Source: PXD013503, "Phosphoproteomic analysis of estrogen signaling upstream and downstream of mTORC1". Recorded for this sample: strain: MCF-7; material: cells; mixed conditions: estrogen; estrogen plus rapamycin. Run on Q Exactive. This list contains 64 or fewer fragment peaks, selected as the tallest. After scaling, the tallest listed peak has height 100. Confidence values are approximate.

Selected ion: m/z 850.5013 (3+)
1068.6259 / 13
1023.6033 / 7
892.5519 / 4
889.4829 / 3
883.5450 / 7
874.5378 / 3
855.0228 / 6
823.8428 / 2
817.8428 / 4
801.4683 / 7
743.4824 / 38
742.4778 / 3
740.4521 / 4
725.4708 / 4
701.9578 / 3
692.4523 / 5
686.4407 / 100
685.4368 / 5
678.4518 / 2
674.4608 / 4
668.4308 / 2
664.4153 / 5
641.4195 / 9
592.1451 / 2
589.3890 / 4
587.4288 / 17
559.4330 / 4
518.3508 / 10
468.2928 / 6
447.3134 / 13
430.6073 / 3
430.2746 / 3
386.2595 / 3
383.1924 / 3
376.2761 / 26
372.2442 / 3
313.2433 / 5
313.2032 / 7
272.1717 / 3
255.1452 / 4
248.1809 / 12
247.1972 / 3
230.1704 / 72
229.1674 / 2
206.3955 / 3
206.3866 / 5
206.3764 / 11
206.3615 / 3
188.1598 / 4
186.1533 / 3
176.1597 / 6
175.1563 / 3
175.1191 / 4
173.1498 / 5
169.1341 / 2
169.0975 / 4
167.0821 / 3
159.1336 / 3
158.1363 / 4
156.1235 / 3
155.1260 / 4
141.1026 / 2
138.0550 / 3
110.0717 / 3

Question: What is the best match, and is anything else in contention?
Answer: [+229.1629]-K[+229.1629]SS[+79.9663]PSVK[+229.1629]PAVDPAAAK[+229.1629] (high, 98%)

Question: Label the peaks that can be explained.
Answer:
- y1, 376.2761
- y2, 447.3134
- y3, 518.3508
- y4, 589.3890
- y5, 686.4407
- y6, 801.4683
- y9, 1068.6259
- y13^2+, 855.0228
- b1, 587.4288
- b2, 674.4608
- b3-H3PO4, 743.4824
- b3-H3PO4^2+, 372.2442
- b7-H3PO4^2+, 692.4523
- b11-H3PO4^2+, 883.5450
- a1, 559.4330
- parent-H3PO4^3+, 817.8428
- PA-CO internal, 141.1026
- PA internal, 169.0975
- PAVD internal, 383.1924
- PSVK[+229.1629] internal, 641.4195
- cleaved tag, 230.1704

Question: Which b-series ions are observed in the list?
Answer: b1 and b2.

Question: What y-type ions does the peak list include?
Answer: y1, y2, y3, y4, y5, y6, y9 and y13.